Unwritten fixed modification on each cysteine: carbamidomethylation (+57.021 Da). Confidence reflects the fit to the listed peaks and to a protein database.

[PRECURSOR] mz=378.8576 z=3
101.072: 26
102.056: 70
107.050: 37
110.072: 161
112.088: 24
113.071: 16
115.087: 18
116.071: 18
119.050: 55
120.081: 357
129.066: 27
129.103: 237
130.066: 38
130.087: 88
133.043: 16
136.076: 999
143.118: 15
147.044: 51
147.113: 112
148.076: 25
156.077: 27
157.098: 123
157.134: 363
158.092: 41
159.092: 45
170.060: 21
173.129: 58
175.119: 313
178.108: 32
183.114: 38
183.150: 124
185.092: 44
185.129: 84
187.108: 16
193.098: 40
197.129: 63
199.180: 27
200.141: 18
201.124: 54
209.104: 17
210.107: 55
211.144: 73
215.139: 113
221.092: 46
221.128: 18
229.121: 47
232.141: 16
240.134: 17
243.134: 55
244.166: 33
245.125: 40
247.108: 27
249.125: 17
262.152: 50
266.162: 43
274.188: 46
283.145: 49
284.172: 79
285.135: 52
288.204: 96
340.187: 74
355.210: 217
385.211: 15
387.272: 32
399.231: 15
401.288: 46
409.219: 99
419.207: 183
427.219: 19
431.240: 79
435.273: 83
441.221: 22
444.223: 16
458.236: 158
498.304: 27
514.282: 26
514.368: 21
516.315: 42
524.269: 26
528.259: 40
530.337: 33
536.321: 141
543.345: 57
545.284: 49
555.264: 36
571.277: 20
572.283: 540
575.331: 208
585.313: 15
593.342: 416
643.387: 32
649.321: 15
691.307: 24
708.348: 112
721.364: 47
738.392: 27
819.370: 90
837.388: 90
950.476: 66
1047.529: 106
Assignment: SPLEYNFHK, high, 99%
Calculated monoisotopic mass: 1133.5506 Da; Precursor mass error: +0.4 ppm; Share of listed intensity explained: 36%; Backbone bonds with an ion: 8 of 8; From protein: Acetyl-coenzyme A synthetase (Tb08.26A17.430, Q57XD7); Residues: 67-75; Species: Trypanosoma brucei; Measured neutral mass: 1133.551 Da; Stretches of unproven order: none
Assignments: Y immonium (136.076), F immonium (120.081), y1-H2O (129.103), H immonium (110.072), a2 (157.098), y5 (708.348), y1 (147.113), y8 (1047.529), y6 (837.388), y1-NH3 (130.087), y2 (284.172), y3 (431.240), internal-PLE (340.187), E immonium (102.056), y7 (950.476), y4 (545.284), b2 (185.092), y2-H2O (266.162), y4-NH3 (528.259), y8²⁺ (524.269), b4 (427.219)

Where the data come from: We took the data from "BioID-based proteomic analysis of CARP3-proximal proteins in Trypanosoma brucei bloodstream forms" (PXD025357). Source species: Trypanosoma brucei. Proteolysis was carried out with trypsin. Instrument used: Q Exactive. Fragment peaks have been charge-reduced to 1+ wherever their charge could be determined.